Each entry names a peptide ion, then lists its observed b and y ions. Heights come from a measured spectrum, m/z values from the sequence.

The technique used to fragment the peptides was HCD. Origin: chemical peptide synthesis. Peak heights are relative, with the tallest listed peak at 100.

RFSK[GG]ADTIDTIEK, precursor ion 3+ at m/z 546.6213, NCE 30
-----
147.113=25 [y1]
276.155=23 [y2]
304.177=6 [b2]
317.177=7 [b4²⁺]
352.696=13 [b5²⁺]
359.703=3 [y6²⁺]
389.239=11 [y3]
391.209=15 [b3]
410.209=16 [b6²⁺]
460.733=10 [b7²⁺]
490.287=30 [y4]
517.275=4 [b8²⁺]
574.788=9 [b9²⁺]
605.314=100 [y5]
625.312=6 [b10²⁺]
633.347=12 [b4]
704.384=16 [b5]
718.398=59 [y6]
819.446=67 [y7]
920.458=13 [b7]
934.473=57 [y8]
1005.510=16 [y9]
-----

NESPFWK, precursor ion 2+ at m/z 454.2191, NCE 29
-----
147.113=47 [y1]
244.093=42 [b2]
289.160=17 [y4²⁺]
331.125=7 [b3]
333.192=92 [y2]
480.261=21 [y3]
577.313=100 [y4]
664.345=88 [y5]
793.388=12 [y6]
-----

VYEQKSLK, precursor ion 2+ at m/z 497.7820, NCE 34
-----
147.113=53 [y1]
263.139=19 [b2]
347.229=20 [y3]
448.248=41 [y7²⁺]
475.324=15 [y4]
603.382=27 [y5]
732.425=100 [y6]
895.488=56 [y7]
-----

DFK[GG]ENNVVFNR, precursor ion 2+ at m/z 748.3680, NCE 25
-----
175.119=10 [y1]
263.103=4 [b2]
289.162=23 [y2]
436.230=79 [y3]
505.241=62 [b3]
535.299=68 [y4]
617.320=84 [y9²⁺]
634.283=15 [b4]
634.367=15 [y5]
690.855=30 [y10²⁺]
862.453=57 [y7]
961.437=21 [b7]
991.496=100 [y8]
1060.506=24 [b8]
1207.574=8 [b9]
1233.633=9 [y9]
1321.617=3 [b10]
-----

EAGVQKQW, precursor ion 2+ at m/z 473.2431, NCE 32
-----
201.087=32 [b2]
205.097=80 [y1]
258.108=37 [b3]
333.156=60 [y2]
344.692=7 [y5²⁺]
461.251=92 [y3]
589.309=100 [y4]
613.330=19 [b6]
741.389=17 [b7]
745.399=51 [y6]
-----

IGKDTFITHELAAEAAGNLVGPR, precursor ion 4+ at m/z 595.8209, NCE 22
-----
214.634=4 [y4²⁺]
272.172=4 [y2]
329.193=77 [y3]
392.227=5 [y8²⁺]
428.262=95 [y4]
509.600=12 [b14³⁺]
533.279=18 [b15³⁺]
541.346=18 [y5]
556.958=4 [b16³⁺]
575.965=5 [b17³⁺]
613.979=12 [b18³⁺]
651.674=49 [b19³⁺]
655.389=16 [y6]
663.856=12 [b12²⁺]
684.367=14 [y14²⁺]
684.697=5 [b20³⁺]
699.375=28 [b13²⁺]
712.410=46 [y7]
737.390=5 [y21³⁺]
763.896=79 [b14²⁺]
783.447=12 [y8]
799.415=100 [b15²⁺]
834.933=23 [b16²⁺]
854.484=5 [y9]
863.444=30 [b17²⁺]
920.465=77 [b18²⁺]
977.007=14 [b19²⁺]
-----

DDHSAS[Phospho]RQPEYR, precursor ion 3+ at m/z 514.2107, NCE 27
-----
175.119=22 [y1]
231.061=9 [b2]
282.642=14 [y4²⁺]
338.182=100 [y2]
368.120=74 [b3]
424.722=28 [y6²⁺]
455.152=19 [b4]
489.177=37 [b8²⁺]
564.278=77 [y4]
587.256=55 [y9²⁺]
602.225=30 [b10²⁺]
655.786=19 [y10²⁺]
692.336=22 [y5]
-----

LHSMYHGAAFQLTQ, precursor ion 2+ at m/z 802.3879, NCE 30
-----
147.076=75 [y1]
248.124=100 [y2]
251.150=88 [b2]
338.182=14 [b3]
361.208=10 [y3]
413.687=3 [b7²⁺]
449.205=10 [b8²⁺]
469.223=5 [b4]
484.724=36 [b9²⁺]
489.267=5 [y4]
558.258=28 [b10²⁺]
622.287=97 [b11²⁺]
632.286=11 [b5]
636.335=2 [y5]
678.830=23 [b12²⁺]
729.353=10 [b13²⁺]
769.345=17 [b6]
826.366=8 [b7]
897.404=20 [b8]
968.441=29 [b9]
972.490=5 [y9]
1115.509=28 [b10]
1243.568=36 [b11]
1353.626=11 [y12]
1356.652=17 [b12]
1457.699=3 [b13]
-----

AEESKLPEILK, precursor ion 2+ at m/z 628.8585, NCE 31
-----
147.113=72 [y1]
201.087=87 [b2]
260.197=46 [y2]
330.130=20 [b3]
373.281=15 [y3]
417.162=11 [b4]
442.722=6 [b8²⁺]
464.297=23 [y8²⁺]
499.264=5 [b9²⁺]
502.324=5 [y4]
528.819=46 [y9²⁺]
545.257=17 [b5]
593.340=37 [y10²⁺]
599.376=100 [y5]
658.341=43 [b6]
712.460=65 [y6]
840.555=26 [y7]
884.436=38 [b8]
927.587=45 [y8]
997.520=47 [b9]
1056.630=44 [y9]
1110.604=19 [b10]
-----

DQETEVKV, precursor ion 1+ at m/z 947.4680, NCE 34
-----
244.093=100 [b2]
246.181=67 [y2]
345.250=31 [y3]
373.135=83 [b3]
474.183=48 [b4]
474.292=9 [y4]
575.340=19 [y5]
603.226=43 [b5]
702.294=15 [b6]
704.383=6 [y6]
830.389=3 [b7]
832.441=8 [y7]
-----